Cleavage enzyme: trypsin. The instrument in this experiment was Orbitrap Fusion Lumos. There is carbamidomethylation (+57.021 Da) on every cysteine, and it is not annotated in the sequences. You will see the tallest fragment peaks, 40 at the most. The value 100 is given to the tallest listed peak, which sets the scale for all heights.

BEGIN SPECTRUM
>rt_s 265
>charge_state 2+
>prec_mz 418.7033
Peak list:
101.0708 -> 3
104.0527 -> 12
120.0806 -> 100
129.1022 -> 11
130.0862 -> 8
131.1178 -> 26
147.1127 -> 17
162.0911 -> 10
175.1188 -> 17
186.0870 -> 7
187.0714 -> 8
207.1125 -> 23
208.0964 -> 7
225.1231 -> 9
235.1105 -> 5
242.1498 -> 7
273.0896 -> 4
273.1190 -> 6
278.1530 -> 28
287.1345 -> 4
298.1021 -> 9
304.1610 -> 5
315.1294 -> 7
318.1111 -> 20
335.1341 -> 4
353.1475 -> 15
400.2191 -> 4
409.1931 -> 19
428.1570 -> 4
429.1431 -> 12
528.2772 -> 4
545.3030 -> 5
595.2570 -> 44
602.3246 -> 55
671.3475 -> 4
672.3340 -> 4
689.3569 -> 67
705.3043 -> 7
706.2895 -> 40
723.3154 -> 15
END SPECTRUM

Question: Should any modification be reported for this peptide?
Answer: Modifications to report: none.

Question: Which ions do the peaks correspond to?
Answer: 101.0708 is Imm-Q, 104.0527 is Imm-M, 129.1022 is y_1-H2O, 130.0862 is y_1-NH3, 147.1127 is y_1, 225.1231 is b_2-NH3, 242.1498 is b_2, 278.1530 is y_2, 315.1294 is QGE internal, 318.1111 is GEM internal, 409.1931 is y_3, 595.2570 is y_5, 705.3043 is y_6-H2O, 706.2895 is y_6-NH3, 723.3154 is y_6

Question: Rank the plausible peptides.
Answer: LQGEMMK 0.99

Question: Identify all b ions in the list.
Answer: b2.

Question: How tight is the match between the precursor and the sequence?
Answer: The theoretical value, m/z 418.7039, yields a relative error of -1.4 ppm.

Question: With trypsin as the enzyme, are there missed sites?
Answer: No site was missed.

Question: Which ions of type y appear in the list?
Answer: y1, y2, y3, y5 and y6.